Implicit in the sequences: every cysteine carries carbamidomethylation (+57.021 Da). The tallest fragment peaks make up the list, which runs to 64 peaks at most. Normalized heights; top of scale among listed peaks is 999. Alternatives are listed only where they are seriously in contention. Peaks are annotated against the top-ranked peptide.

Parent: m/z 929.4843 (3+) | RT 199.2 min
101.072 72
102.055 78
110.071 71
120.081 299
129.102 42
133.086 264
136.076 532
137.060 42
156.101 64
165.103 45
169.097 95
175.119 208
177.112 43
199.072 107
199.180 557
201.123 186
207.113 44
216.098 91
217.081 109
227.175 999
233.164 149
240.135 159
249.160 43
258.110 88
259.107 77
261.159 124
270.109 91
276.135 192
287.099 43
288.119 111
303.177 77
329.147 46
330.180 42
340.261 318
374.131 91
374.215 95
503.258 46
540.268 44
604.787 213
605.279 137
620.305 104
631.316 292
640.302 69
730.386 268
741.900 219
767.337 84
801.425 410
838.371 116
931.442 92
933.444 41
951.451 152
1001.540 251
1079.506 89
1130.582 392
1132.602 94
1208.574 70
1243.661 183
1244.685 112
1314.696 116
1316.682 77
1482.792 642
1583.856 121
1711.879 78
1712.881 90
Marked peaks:
y3 +QRA 374.215
y9 1001.540
y10 +E 1130.582
y11 +I 1243.661
y12 +A 1314.696
y14 +PA 1482.792
y14++ 741.900
y15 +T 1583.856
y17 +GA 1711.879
b2 +LL 227.175
b3 +L 340.261
a2 199.180
PA internal 169.097
SQ internal 216.098
LF-CO internal 233.164
PAA internal 240.135
LF internal 261.159
DGN internal 287.099
EAQ internal 329.147
SDGN internal 374.131
imm. Q 101.072
imm. E 102.055
imm. F 120.081
y17 iso1 1712.881
Candidate sequences:
1) LLLFSDGNSQGATPAAIEKAVQ[Deamidated]EAQRA, 80%
2) LLLFSDGNSQGATPAAIEKAVQEAQ[Deamidated]RA, 5%
Too few site-determining ions to place the modification firmly.
Source protein: Collagen alpha-1(VI) chain (COL6A1, P12109) | Position in protein: 939-965 | Protein's organism: Homo sapiens | Measured neutral mass: 2785.431 Da

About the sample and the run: The sample originates from Homo sapiens. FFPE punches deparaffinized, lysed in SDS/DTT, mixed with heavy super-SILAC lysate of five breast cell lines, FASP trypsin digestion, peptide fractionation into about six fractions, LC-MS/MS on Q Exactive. Sample details: material: breast tumour tissue (FFPE) spiked with super-SILAC mix. The spectra were recorded with HCD fragmentation.